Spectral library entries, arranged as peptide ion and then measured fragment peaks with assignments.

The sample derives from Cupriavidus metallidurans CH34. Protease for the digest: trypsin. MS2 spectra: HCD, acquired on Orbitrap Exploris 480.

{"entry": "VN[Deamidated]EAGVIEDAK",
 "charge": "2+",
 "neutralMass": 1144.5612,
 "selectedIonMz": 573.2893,
 "ions": [[120.081,10],[129.102,55,"y1-H2O"],[130.086,14,"y1-NH3"],[136.076,9],[143.118,5],[147.112,34,"y1"],[149.074,10],[155.082,5],[155.118,6],[171.113,9],[173.056,5],[173.129,7],[175.119,24],[183.112,6],[187.144,100],[199.071,8],[200.103,6],[200.140,5,"y2-H2O"],[201.123,5,"y2-NH3"],[215.103,14,"b2"],[215.139,14],[217.082,15],[218.149,19,"y2"],[228.133,7,"internal AGV"],[239.115,12],[245.077,19],[260.198,9],[272.162,13],[275.170,6],[304.144,19],[316.112,7,"internal N[Deamidated]EA"],[333.176,7,"y3"],[346.209,7],[358.161,6,"internal IED"],[371.224,7],[373.137,7,"internal N[Deamidated]EAG"],[417.246,10],[444.207,7,"y4-H2O"],[462.220,11,"y4"],[472.202,8,"b5"],[488.281,15],[491.249,6],[501.304,9],[559.327,6],[564.800,5],[575.302,16,"y5"],[587.349,13],[674.355,10],[731.397,14,"y7"],[734.376,6],[741.429,6],[758.351,7],[797.490,8],[802.434,23,"y8"],[803.420,12],[856.392,6],[862.375,7],[869.488,29],[908.470,8],[931.478,7,"y9"],[933.481,29],[1009.518,7],[1046.508,17,"y10"],[1047.498,7]]}
Confidence: 99%

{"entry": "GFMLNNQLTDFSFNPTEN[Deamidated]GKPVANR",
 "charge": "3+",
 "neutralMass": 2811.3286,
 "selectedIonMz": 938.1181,
 "ions": [[205.097,38,"b2"],[217.079,9,"internal TD"],[217.136,8],[226.084,8],[228.133,10,"internal LN"],[243.110,10,"internal NQ"],[257.090,11],[288.084,13],[289.159,12,"y2"],[291.118,18],[312.156,13],[328.148,13,"internal PTE"],[336.137,41,"b3"],[340.122,9],[356.196,7],[359.198,12],[364.155,8],[433.170,9],[470.236,16,"internal LNNQ"],[556.320,87,"y5"],[592.309,35,"y11²⁺"],[609.307,12],[649.836,12],[657.270,8],[660.277,9,"b6-NH3"],[703.336,9],[741.437,100,"y7"],[839.443,10,"y8-NH3"],[840.431,12],[856.459,52,"y8"],[890.394,10],[929.945,11],[947.952,13,"y17²⁺"],[985.498,19,"y9"],[1023.530,9],[1080.559,28],[1086.546,15,"y10"],[1165.590,18,"y11-H2O"],[1183.604,90,"y11"],[1244.568,11],[1274.631,21],[1297.631,32,"y12"],[1298.651,20],[1405.675,13],[1437.709,9],[1444.694,10,"y13"],[1476.720,12],[1531.745,11,"y14"],[1532.717,9],[1679.821,11],[1794.837,9]]}
Confidence: 99%

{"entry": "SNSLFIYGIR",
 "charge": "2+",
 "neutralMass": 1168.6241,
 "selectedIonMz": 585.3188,
 "ions": [[127.020,7],[127.087,8],[129.102,21],[130.087,9],[136.063,14],[136.075,45,"imm(Y)"],[141.103,12],[143.118,9,"internal GI-CO"],[147.113,17],[152.057,17],[157.061,26],[158.093,19,"y1-NH3"],[159.092,14],[167.046,8],[171.113,12,"internal GI"],[173.128,16,"internal SL-CO"],[175.119,55,"y1"],[183.113,11,"internal SL-H2O"],[183.150,10],[185.055,15,"b2-NH3"],[187.108,21],[201.123,17,"internal SL"],[202.082,44,"b2"],[213.088,18],[233.092,8],[233.128,10],[255.149,8],[271.102,40,"b3-H2O"],[272.175,14],[274.187,22],[289.114,24,"b3"],[300.172,12],[303.175,13],[326.136,11],[339.167,10],[343.967,8],[345.224,12,"y3"],[357.174,15],[359.192,18],[399.234,16],[401.179,10],[442.274,11],[486.266,12],[491.260,19,"y4-NH3"],[508.290,37,"y4"],[514.267,10],[543.305,20],[557.306,61],[567.808,14],[599.280,11],[621.369,44,"y5"],[745.365,33],[764.795,8],[768.438,100,"y6"],[786.403,11],[792.442,12],[881.516,26,"y7"],[952.492,9],[968.554,41,"y8"],[1022.529,9],[1039.528,12]]}
Confidence: 99%

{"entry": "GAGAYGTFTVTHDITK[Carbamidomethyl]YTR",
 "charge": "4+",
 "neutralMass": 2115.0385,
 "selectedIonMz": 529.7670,
 "ions": [[155.081,39],[159.092,9],[173.128,21],[175.119,12,"y1"],[186.087,21,"b3"],[199.181,8],[201.122,8],[207.113,5],[208.096,7],[212.102,8],[213.087,6],[214.155,5],[221.091,7],[221.128,7],[225.123,18],[226.117,5],[229.129,11],[232.140,31],[234.123,11],[235.143,20],[239.114,7,"b4-H2O"],[242.150,57],[244.129,7],[262.141,43],[263.141,6],[268.165,27],[355.233,8],[375.226,14],[383.191,89],[401.201,29],[427.193,6],[432.244,29],[439.228,7,"y3"],[444.219,32],[465.245,12],[511.289,29],[543.292,17],[545.784,14,"y8²⁺"],[546.288,14,"y8²⁺ M+1"],[596.306,16,"y9²⁺"],[624.346,6,"y4"],[640.416,15],[645.408,7],[645.838,9,"y10²⁺"],[696.369,14,"y11²⁺"],[700.433,8],[706.351,46],[725.391,10,"y5"],[746.482,7],[761.397,6,"y12-NH3²⁺"],[769.896,11,"y12²⁺"],[799.478,10],[819.435,100],[820.428,5,"y13²⁺"],[831.466,8],[833.409,9],[838.471,12,"y6"],[848.935,5,"y14²⁺"],[890.434,6],[930.470,15,"y15²⁺"],[953.504,22,"y7"],[1090.561,8,"y8"],[1191.615,14,"y9"],[1290.699,5,"y10"]]}
Confidence: 90%